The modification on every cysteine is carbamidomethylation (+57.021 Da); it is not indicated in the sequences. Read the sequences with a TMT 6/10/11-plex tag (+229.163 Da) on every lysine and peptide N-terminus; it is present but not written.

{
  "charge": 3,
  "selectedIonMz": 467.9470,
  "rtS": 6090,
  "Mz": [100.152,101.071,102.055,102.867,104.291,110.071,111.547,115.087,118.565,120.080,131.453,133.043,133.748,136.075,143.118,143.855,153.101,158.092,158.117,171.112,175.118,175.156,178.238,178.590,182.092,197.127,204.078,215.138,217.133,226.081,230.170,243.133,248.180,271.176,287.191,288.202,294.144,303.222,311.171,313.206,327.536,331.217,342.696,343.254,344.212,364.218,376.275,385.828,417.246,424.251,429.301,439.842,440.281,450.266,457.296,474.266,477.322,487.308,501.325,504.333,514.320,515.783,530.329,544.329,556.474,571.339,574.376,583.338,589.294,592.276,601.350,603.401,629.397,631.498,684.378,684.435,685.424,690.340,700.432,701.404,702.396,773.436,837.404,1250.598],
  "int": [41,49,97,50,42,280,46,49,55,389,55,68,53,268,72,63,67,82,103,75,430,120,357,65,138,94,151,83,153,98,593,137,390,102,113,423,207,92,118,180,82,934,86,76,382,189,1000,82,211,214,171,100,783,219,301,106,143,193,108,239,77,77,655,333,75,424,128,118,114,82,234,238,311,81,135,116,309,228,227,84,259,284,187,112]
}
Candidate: NLSGTAVLELR (99%)
Mods: only the fixed ones; Error: +0.1 ppm; Intensity explained: 31%; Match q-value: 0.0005; Organism: Felis catus; Precursor neutral mass: 1400.819 Da
Fragment assignments:
102.055: immonium E
158.092: y1-NH3
175.118: y1
230.170: cleaved tag
271.176: y2-NH3
288.202: y2
344.212: b1
417.246: y3
429.301: a2
457.296: b2
530.329: y4
544.329: b3
583.338: b4-H2O
601.350: b4
629.397: y5
700.432: y6
702.396: b5
773.436: b6

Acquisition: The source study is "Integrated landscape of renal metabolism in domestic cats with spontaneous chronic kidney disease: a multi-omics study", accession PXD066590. Sampled organism(s): Felis catus. The proteins were cleaved with trypsin. Run on Orbitrap Fusion Lumos.